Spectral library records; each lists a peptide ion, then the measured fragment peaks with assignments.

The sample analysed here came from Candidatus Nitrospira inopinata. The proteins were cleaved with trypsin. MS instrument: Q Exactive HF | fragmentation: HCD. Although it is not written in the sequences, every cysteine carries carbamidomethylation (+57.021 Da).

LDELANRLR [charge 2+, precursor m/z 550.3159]
- 969.513 (11) = y8-NH3
- 872.459 (6)
- 854.485 (7) = y7-NH3
- 812.428 (8) = b7
- 725.441 (8) = y6-NH3
- 612.359 (21) = y5-NH3
- 541.806 (8) = p-NH3^2
- 541.322 (11) = y4-NH3
- 529.336 (12)
- 520.822 (8)
- 507.832 (7)
- 507.307 (10)
- 493.774 (10) = y8^2
- 436.260 (100) = y7^2
- 427.253 (6) = y7-H2O^2
- 371.739 (22) = y6^2
- 358.162 (14) = b3
- 339.008 (9)
- 303.418 (6)
- 235.108 (11)
- 229.119 (20) = b2
- 211.010 (11)
- 210.026 (14)
- 201.124 (10) = a2
- 178.054 (13)
- 175.119 (54) = y1
- 158.093 (5) = y1-NH3
- 140.961 (6)
- 136.076 (13)
- 132.023 (26)
- 129.103 (12)
- 127.087 (16)
- 120.081 (11)
- 116.071 (11)
- 112.088 (9) = Imm-R-NH3
- 110.072 (25)
- 102.056 (9) = Imm-E
- 92.017 (7)
- 86.097 (50) = Imm-L/I
- 84.082 (14)
Certainty: confident

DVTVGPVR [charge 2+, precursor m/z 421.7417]
- 628.380 (47) = y6
- 566.277 (14)
- 527.331 (24) = y5
- 460.252 (7)
- 428.263 (68) = y4
- 411.236 (10) = y4-NH3
- 397.258 (6)
- 392.157 (11)
- 371.241 (8) = y3
- 366.178 (5)
- 343.204 (18)
- 316.151 (9) = b3
- 298.140 (18) = b3-H2O
- 292.142 (6)
- 260.197 (5)
- 251.151 (13)
- 223.156 (8)
- 215.103 (25) = b2
- 203.139 (6)
- 201.124 (11) = int VT
- 187.108 (100) = a2
- 181.072 (8)
- 175.119 (27) = y1
- 173.129 (29) = int VT-CO
- 165.103 (13)
- 153.077 (10)
- 147.113 (10)
- 133.043 (7)
- 130.087 (8)
- 129.103 (29)
- 127.087 (22)
- 120.081 (26)
- 110.072 (41)
- 102.056 (10)
- 86.097 (45)
- 84.082 (27)
- 84.045 (8)
- 74.061 (7) = Imm-T
- 72.082 (63) = Imm-V
- 70.066 (31) = Imm-P
Certainty: confident

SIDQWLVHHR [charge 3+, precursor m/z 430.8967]
- 847.470 (14) = y6
- 661.391 (20) = y5
- 658.409 (3)
- 548.307 (22) = y4
- 545.776 (9) = y8^2
- 543.257 (3) = int IDQW
- 479.756 (6) = y7-NH3^2
- 479.263 (7)
- 473.285 (6)
- 449.238 (21) = y3
- 424.239 (7) = y6^2
- 415.726 (4) = y6-NH3^2
- 366.178 (3)
- 312.178 (12) = y2
- 303.000 (4)
- 301.005 (9)
- 288.203 (4)
- 274.657 (3) = y4^2
- 274.122 (3)
- 272.176 (3)
- 244.093 (22) = int DQ
- 236.053 (7)
- 227.067 (5)
- 224.995 (4)
- 203.085 (4)
- 201.124 (9) = b2
- 175.119 (24) = y1
- 175.091 (4)
- 173.129 (100) = a2
- 161.051 (4)
- 160.043 (9)
- 159.092 (13) = Imm-W
- 143.040 (4)
- 136.076 (8)
- 133.061 (12)
- 129.103 (4)
- 128.107 (6)
- 120.081 (4)
- 110.072 (9) = Imm-H
- 104.054 (4)
Certainty: confident

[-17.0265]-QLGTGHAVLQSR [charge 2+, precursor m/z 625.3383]
- 867.482 (23) = y8
- 860.464 (9) = b9
- 810.460 (22) = y7
- 747.380 (22) = b8
- 719.384 (6) = a8
- 673.400 (100) = y6
- 648.311 (33) = b7
- 620.317 (7) = a7
- 616.332 (23) = p-H2O^2
- 607.327 (8)
- 603.835 (6)
- 602.363 (57) = y5
- 577.274 (44) = b6
- 549.279 (38) = a6
- 513.281 (14) = y10^2
- 503.295 (52) = y4
- 484.768 (6) = y9^2
- 434.244 (14) = y8^2
- 422.205 (6) = b5-H2O
- 416.726 (10)
- 405.734 (37) = y7^2
- 390.210 (21) = y3
- 383.193 (7) = b4
- 365.182 (11) = b4-H2O
- 262.152 (17) = y2
- 245.125 (6) = y2-NH3
- 225.124 (7) = b2
- 213.124 (7)
- 210.026 (17)
- 209.104 (7) = int HA
- 197.129 (6) = a2
- 195.088 (8) = int GH
- 178.054 (7)
- 175.119 (25) = y1
- 167.093 (13) = int GH-CO
- 158.093 (6) = y1-NH3
- 131.082 (13)
- 129.103 (6)
- 127.087 (19)
- 110.072 (52) = Imm-H
Certainty: confident